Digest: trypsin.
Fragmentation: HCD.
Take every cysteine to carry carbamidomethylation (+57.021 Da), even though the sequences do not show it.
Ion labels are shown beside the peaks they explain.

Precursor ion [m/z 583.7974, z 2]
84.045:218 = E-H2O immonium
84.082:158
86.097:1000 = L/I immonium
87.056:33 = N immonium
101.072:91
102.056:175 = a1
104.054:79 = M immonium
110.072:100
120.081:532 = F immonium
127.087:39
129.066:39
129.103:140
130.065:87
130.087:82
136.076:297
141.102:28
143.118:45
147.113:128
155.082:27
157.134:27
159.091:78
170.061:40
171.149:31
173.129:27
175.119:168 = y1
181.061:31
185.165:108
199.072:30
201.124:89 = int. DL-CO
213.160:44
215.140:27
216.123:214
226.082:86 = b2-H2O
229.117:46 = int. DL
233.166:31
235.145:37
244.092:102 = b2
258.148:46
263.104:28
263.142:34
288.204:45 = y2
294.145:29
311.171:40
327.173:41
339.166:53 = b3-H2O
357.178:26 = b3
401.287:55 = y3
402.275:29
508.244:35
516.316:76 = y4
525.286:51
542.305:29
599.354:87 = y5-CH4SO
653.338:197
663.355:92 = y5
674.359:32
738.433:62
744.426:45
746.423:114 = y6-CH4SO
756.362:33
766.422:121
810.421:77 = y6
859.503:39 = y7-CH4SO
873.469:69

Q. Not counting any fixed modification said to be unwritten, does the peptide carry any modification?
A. Yes, it bears oxidation on M5.

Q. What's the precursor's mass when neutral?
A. (m/z − 1.00728) × 2 = 1165.580 Da.

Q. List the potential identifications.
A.
1. ENLFM(+15.99)DLLR (0.99)